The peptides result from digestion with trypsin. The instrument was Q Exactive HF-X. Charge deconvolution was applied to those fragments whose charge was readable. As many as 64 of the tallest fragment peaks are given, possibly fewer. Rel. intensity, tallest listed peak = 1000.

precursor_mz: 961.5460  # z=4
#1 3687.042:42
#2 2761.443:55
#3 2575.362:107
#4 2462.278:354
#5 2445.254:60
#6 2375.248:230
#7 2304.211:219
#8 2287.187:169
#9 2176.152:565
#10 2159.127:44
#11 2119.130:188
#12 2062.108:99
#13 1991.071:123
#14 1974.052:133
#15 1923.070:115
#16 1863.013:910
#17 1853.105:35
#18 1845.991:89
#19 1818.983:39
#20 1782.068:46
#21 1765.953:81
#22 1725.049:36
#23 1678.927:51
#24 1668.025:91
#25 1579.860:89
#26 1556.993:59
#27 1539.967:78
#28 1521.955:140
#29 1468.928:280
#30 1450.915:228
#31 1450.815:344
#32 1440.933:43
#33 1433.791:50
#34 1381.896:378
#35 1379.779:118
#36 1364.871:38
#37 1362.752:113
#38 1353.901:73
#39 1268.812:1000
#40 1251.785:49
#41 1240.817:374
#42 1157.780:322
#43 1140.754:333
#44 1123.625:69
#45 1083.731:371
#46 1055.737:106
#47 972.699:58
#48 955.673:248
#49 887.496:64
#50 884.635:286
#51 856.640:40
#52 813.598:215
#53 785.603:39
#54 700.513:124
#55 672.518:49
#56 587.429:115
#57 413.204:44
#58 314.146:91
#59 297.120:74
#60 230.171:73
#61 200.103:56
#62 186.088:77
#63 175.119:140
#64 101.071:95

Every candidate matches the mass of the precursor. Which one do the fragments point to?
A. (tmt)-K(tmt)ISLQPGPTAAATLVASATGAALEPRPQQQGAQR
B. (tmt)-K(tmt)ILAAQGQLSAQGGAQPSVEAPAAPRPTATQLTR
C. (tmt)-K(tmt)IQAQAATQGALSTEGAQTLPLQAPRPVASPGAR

Candidate B. Looking at matched b and y ions, we get 3 for A, 31 for B and 4 for C.

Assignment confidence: firm, 99%
Ions assigned:
mz,ion
101.071,immonium Q
175.119,y1+
186.088,int. QG
200.103,int. AQ
230.171,intact tag
314.146,int. QGQ
413.204,int. PSVE
587.429,b1+
672.518,a2+
700.513,b2+
785.603,a3+
813.598,b3+
856.640,a4+
884.635,b4+
887.496,y8+
955.673,b5+
1055.737,a6+
1083.731,b6+
1123.625,y10-NH3+
1140.754,b7+
1240.817,a8+
1251.785,b8-NH3+
1268.812,b8+
1353.901,a9+
1362.752,y13-NH3+
1364.871,b9-NH3+
1379.779,y13+
1381.896,b9+
1433.791,y14-NH3+
1440.933,a10+
1450.815,y14+
1450.915,b10-H2O+
1468.928,b10+
1521.955,b11-H2O+
1539.967,b11+
1579.860,y15+
1668.025,b12+
1678.927,y16+
1725.049,b13+
1765.953,y17+
1782.068,b14+
1845.991,y18-NH3+
1853.105,b15+
1863.013,y18+
1974.052,y19-NH3+
1991.071,y19+
2062.108,y20+
2119.130,y21+
2159.127,y22-NH3+
2176.152,y22+
2287.187,y23-NH3+
2304.211,y23+
2375.248,y24+
2445.254,y25-NH3+
2462.278,y25+
2575.362,y26+